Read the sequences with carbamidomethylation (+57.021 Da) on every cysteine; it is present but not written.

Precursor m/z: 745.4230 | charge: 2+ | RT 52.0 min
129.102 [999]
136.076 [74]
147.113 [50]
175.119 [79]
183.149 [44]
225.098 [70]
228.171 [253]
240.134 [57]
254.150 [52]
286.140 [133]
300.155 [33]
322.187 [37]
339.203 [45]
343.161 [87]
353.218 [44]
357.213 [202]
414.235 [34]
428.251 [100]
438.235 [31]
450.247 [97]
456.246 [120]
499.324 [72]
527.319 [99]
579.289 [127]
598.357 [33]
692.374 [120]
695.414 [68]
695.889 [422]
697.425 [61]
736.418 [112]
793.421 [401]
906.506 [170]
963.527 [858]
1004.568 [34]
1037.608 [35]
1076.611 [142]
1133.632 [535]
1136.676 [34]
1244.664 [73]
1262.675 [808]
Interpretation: VKEGLGLTIEQFR, very strong, 99%
Chemical formula: C67H112N18O20
Monoisotopic mass: 1488.8300 Da
Mass error: +1.0 ppm
Explained intensity: 71%
Bond coverage: 12 of 12
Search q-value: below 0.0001
Protein: Protein GrpE (grpE, A0AA86DZU0)
Protein positions: 114-126
Neutral mass: 1488.831 Da
Residues the ladder does not order: none
Fragment assignments: 175.119 -> y1, 228.171 -> b2, 300.155 -> EGL internal, 322.187 -> y2, 339.203 -> b3-H2O, 357.213 -> b3, 414.235 -> b4, 428.251 -> KEGL internal, 450.247 -> y3, 499.324 -> a5, 527.319 -> b5, 579.289 -> y4, 692.374 -> y5, 695.889 -> y12++, 697.425 -> b7, 736.418 -> prec-H2O++, 793.421 -> y6, 906.506 -> y7, 963.527 -> y8, 1076.611 -> y9, 1133.632 -> y10, 1244.664 -> y11-H2O, 1262.675 -> y11

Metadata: Species in the dataset: Sulfurospirillum multivorans and Sulfurospirillum cavolei NBRC 109482. Sample details: material: cells; extract: crude extract, short SDS gel cleanup. Digestion was done with trypsin. MS2 spectra: HCD, acquired on Orbitrap Fusion.